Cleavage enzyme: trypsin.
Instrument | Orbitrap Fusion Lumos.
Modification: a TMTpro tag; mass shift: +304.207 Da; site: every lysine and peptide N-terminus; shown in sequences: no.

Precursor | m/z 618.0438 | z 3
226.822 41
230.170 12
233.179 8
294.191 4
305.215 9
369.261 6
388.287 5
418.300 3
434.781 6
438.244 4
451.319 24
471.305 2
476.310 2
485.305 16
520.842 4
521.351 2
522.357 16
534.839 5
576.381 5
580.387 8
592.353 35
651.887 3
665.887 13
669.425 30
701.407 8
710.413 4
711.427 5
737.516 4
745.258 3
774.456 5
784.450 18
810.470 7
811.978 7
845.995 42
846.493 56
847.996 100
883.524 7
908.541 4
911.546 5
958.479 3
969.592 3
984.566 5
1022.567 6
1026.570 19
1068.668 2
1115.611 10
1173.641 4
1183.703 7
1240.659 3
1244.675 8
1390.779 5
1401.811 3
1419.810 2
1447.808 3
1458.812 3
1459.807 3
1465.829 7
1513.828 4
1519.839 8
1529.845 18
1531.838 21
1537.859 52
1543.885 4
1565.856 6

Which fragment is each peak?
451.319 → y1 +K
522.357 → y2 +A
669.425 → y3 +F
784.450 → y4 +D
883.524 → y5 +V
984.566 → y6 +T
1115.611 → y7 +M
737.516 → b1 +K
369.261 → b1^2
434.781 → b2^2 +M
969.592 → b3 +T
485.305 → b3^2
1068.668 → b4 +V
534.839 → b4^2
1183.703 → b5 +D
592.353 → b5^2
665.887 → b6^2 +F
1401.811 → b7 +A
701.407 → b7^2
305.215 → cleaved tag

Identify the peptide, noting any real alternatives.
KMTVDFAK (confidence 99%)

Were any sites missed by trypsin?
missed=1; after K1.

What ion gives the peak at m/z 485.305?
Assignment for m/z 485.305: b3^2, i.e. the first 3 residues (KMT), charge 2+.